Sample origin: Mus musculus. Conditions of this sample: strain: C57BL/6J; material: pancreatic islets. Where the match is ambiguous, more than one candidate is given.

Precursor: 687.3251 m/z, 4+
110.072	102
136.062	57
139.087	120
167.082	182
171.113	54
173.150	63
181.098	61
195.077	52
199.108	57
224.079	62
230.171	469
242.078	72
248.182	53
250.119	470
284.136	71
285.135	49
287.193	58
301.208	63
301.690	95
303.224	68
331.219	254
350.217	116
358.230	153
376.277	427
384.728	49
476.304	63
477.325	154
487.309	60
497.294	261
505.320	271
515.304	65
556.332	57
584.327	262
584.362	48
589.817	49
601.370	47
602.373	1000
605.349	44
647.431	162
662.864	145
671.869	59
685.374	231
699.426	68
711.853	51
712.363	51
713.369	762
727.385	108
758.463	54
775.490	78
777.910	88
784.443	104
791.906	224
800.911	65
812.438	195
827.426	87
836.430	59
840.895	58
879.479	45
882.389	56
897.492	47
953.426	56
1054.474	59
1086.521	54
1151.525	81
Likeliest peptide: [TMT6plex]-TPS[Phospho]PK[TMT6plex]EEDEEAES[Phospho]PPEK[TMT6plex], probability 0.98
Modifications: a TMT 6/10/11-plex tag on the N-terminus, phosphorylation on S3, a TMT 6/10/11-plex tag on K5, phosphorylation on S13 and a TMT 6/10/11-plex tag on K17; Theoretical neutral mass: 2745.2644 Da; Precursor error: +2.5 ppm; Intensity explained: 47%; Bond coverage: 8 of 16; Protein match: Nuclear ubiquitous casein and cyclin-dependent kinase substrate 1 (Nucks1, Q80XU3); Position in protein: 202-218; Protein's organism: Mus musculus; Precursor neutral mass: 2745.271 Da; Order taken from the database: P2-E6, E7-D8, A11-S13
Explained peaks:
110.072	102 = ?
136.062	57 = ?
139.087	120 = ?
167.082	182 = ?
171.113	54 = ?
173.150	63 = ?
181.098	61 = ?
195.077	52 = ?
199.108	57 = ?
224.079	62 = ?
230.171	469 = whole tag
242.078	72 = ?
248.182	53 = ?
250.119	470 = ?
284.136	71 = ?
285.135	49 = ?
287.193	58 = ?
301.208	63 = ?
301.690	95 = y3²⁺
303.224	68 = a1
331.219	254 = b1
350.217	116 = y4²⁺
358.230	153 = ?
376.277	427 = y1
384.728	49 = y5-H3PO4²⁺
476.304	63 = b5-H3PO4²⁺
477.325	154 = ?
487.309	60 = y2-H2O
497.294	261 = b3-H3PO4
505.320	271 = y2
515.304	65 = ?
556.332	57 = ?
584.327	262 = ?
584.362	48 = y3-H2O
589.817	49 = b6²⁺
601.370	47 = ?
602.373	1000 = y3
605.349	44 = b7-H3PO4²⁺
647.431	162 = ?
662.864	145 = b8-H3PO4²⁺
671.869	59 = ?
685.374	231 = ?
699.426	68 = y4
711.853	51 = b8²⁺
712.363	51 = b8²⁺ M+1
713.369	762 = ?
727.385	108 = b9-H3PO4²⁺
758.463	54 = ?
775.490	78 = ?
777.910	88 = ?
784.443	104 = ?
791.906	224 = b10-H3PO4²⁺
800.911	65 = ?
812.438	195 = ?
827.426	87 = b11-H3PO4²⁺
836.430	59 = ?
840.895	58 = b10²⁺
879.479	45 = ?
882.389	56 = ?
897.492	47 = y6-H3PO4
953.426	56 = ?
1054.474	59 = ?
1086.521	54 = ?
1151.525	81 = ?